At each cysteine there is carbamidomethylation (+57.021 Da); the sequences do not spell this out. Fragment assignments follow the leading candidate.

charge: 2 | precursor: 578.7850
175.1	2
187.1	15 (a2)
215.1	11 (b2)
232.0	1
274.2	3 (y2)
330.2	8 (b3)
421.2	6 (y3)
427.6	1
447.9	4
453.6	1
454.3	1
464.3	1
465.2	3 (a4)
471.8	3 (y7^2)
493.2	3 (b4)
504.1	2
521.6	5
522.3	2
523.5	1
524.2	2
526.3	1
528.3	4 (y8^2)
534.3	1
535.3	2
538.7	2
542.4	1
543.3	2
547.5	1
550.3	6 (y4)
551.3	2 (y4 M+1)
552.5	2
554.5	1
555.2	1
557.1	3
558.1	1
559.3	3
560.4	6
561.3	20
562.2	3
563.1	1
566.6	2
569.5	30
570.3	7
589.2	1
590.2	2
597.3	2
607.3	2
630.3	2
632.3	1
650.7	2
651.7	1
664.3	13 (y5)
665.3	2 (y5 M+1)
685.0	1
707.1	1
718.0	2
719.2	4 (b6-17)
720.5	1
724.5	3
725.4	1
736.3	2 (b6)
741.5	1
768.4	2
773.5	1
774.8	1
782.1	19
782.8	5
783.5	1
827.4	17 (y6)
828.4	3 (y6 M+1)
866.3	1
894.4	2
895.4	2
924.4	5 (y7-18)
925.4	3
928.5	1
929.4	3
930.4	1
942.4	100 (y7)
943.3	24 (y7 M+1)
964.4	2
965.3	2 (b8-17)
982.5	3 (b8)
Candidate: TLDYNEFVR
Assignment confidence: 0.99
Other contenders: n/a
Molecular formula: C52H77N13O17
Calculated monoisotopic mass: 1155.5560 Da
Mass error: -0.5 ppm
Share of listed intensity explained: 56%
Bond coverage: 8 of 8
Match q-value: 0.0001
Observed mass: 1155.555 Da
Stretches of unproven order: none

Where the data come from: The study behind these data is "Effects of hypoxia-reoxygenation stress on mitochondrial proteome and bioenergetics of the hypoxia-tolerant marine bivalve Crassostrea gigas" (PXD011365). Sample origin: Magallana gigas. Sample details: material: gill mitochondria; extract: phosphoprotein-enriched mitochondrial proteins. Protein digestion was performed with trypsin. Fragments were measured at unit resolution, so match them within 0.5 m/z.